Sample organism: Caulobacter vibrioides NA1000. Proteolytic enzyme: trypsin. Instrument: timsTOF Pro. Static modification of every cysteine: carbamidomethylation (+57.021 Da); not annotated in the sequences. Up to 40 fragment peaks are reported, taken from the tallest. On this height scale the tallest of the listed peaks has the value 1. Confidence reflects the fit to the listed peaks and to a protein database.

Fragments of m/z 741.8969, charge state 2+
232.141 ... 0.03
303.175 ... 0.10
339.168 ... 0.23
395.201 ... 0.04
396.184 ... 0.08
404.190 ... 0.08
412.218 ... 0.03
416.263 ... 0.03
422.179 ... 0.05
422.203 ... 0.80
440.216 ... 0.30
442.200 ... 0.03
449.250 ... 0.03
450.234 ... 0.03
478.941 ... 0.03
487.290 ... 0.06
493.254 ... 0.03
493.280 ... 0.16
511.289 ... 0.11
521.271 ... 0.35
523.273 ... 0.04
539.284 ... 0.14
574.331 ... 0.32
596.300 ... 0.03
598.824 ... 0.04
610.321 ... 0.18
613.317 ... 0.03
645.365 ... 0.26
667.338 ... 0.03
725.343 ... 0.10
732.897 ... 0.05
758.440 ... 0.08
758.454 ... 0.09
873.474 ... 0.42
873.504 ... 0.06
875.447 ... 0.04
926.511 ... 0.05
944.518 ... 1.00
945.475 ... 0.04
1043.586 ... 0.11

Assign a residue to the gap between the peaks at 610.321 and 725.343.
Spacing 115.022 -> aspartate (D), residue mass 115.027.

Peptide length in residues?
It has 15 residues.

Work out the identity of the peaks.
y10 = 944.518 | b4-H2O = 422.203 | y9 = 873.474 | b5-H2O = 521.271 | y6 = 574.331 | b4 = 440.216 | y7 = 645.365 | b3 = 339.168 | b6 = 610.321 | b5 = 539.284 | a5 = 511.289 | y11 = 1043.586 | y3 = 303.175 | b7 = 725.343 | y8 = 758.454 | p-H2O²⁺ = 732.897 | y10-H2O = 926.511 | y4 = 416.263 | a4 = 412.218 | y2 = 232.141

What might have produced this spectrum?
  (pyro)-QINTVADLASAIAGR | 99%

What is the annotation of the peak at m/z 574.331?
That peak, m/z 574.331, is y6: the last 6 residues (SAIAGR), charge 1+.

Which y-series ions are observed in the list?
y2, y3, y4, y6, y7, y8, y9, y10 and y11.

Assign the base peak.
m/z 944.518 is assigned as y10, that is, the last 10 residues (ADLASAIAGR), charge 1+.